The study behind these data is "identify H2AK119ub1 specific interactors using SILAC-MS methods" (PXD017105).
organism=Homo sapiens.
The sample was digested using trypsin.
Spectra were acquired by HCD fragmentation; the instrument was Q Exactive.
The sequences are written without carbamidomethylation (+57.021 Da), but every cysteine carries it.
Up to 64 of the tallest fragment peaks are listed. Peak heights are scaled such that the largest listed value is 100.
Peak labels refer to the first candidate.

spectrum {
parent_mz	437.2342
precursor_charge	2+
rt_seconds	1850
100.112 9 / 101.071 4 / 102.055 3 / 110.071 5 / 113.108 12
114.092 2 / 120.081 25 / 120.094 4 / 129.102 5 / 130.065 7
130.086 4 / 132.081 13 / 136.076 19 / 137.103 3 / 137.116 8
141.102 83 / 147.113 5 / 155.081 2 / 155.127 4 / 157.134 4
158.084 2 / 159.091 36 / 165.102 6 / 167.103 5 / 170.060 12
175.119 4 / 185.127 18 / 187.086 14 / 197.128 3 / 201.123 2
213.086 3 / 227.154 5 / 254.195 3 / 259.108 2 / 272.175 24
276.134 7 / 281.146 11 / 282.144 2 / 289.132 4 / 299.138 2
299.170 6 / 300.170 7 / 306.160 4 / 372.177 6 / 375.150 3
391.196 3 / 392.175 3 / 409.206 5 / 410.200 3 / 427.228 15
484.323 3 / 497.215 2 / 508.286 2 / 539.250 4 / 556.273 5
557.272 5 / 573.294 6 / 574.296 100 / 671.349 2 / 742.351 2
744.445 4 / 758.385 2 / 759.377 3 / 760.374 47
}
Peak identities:
- y1, 155.13
- y6, 760.37
- b2, 185.13
- b3, 299.17
- b4, 427.23
- y1-H2O, 137.12
- y4-H2O, 557.27
- y6-H2O, 742.35
- y6-NH3++, 372.18
- b3-NH3, 282.14
- b4-NH3, 410.20
- a2, 157.13
- imm. Q, 101.07
- imm. E, 102.06
- imm. Y, 136.08
Candidate peptides:
1. LANQYEK[Label:13C(6)15N(2)] (confidence 70%)
Precursor neutral mass: 872.454 Da